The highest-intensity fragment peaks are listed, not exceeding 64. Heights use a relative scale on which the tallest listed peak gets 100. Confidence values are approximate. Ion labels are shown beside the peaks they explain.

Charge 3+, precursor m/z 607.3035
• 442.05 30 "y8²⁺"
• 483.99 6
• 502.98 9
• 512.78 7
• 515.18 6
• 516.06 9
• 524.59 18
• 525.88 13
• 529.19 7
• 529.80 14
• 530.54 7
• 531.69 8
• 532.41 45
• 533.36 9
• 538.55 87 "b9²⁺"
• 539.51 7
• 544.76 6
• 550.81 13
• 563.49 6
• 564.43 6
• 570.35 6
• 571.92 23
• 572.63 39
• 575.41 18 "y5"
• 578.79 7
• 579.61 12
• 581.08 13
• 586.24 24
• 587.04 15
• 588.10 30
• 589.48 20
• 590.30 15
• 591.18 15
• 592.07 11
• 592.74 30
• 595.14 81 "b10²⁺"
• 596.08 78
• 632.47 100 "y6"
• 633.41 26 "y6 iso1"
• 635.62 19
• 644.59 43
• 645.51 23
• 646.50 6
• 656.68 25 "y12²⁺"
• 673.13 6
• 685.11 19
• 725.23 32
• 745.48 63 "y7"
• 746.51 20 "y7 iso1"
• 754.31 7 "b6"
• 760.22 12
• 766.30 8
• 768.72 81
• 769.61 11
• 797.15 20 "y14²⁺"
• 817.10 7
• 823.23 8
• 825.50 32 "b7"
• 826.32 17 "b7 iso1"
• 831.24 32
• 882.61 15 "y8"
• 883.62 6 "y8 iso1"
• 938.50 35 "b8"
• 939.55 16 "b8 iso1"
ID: LNSH[Carbamidomethyl]MNALHLGSQANR, speculative, 25%; alternatively [Carbamidomethyl]-LNSHMNALHLGSQANR, speculative, 20%; alternatively LNSHM[Carbamidomethyl]NALHLGSQANR, speculative, 20%; alternatively other, speculative, 35%
Too few site-determining ions to place the modification firmly.

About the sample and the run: The sample was taken from Homo sapiens. The peptides come from proteins digested with trypsin. The spectra come from LTQ Orbitrap, and fragmentation was by CID. Low-resolution MS/MS; allow 0.5 m/z on fragment masses.